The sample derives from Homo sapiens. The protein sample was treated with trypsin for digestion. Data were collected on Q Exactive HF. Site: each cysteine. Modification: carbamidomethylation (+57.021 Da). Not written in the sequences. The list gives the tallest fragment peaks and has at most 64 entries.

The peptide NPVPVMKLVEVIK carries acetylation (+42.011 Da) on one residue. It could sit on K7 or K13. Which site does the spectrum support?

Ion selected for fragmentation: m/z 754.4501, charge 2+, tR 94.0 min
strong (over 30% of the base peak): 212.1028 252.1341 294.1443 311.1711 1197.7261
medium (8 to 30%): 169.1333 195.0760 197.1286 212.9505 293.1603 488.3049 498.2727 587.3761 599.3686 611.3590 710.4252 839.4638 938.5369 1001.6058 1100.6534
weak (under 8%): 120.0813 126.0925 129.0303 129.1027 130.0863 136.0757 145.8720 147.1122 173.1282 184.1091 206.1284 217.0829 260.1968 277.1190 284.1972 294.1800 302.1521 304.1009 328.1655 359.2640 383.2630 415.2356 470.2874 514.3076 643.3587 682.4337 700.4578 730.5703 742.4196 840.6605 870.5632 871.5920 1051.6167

Modified at K7: NPVPVMK[+42.0106]LVEVIK. Checked against y_2 at 260.1968, y_4 at 488.3049 and y_5 at 587.3761: K7 fits, no fit for K13.

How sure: confident, 99%
Explained peaks: 147.11 -> y_1, 260.20 -> y_2, 359.26 -> y_3, 488.30 -> y_4, 587.38 -> y_5, 700.46 -> y_6, 870.56 -> y_7, 1001.61 -> y_8, 1197.73 -> y_10, 599.37 -> y_10++, 212.10 -> b_2, 311.17 -> b_3, 129.10 -> y_1-H2O, 130.09 -> y_1-NH3, 195.08 -> b_2-NH3, 293.16 -> b_3-H2O, 294.14 -> b_3-NH3, 184.11 -> a_2, 169.13 -> int. PV-CO, 197.13 -> int. PV, 284.20 -> int. K[+42.0106]L, 294.18 -> int. PVP, 302.15 -> int. MK[+42.0106], 383.26 -> int. K[+42.0106]LV, 415.24 -> int. MK[+42.0106]L, 498.27 -> int. PVMK[+42.0106], 514.31 -> int. VMK[+42.0106]L, 611.36 -> int. PVMK[+42.0106]L, 710.43 -> int. PVMK[+42.0106]LV, 126.09 -> immonium K(ac)-NH3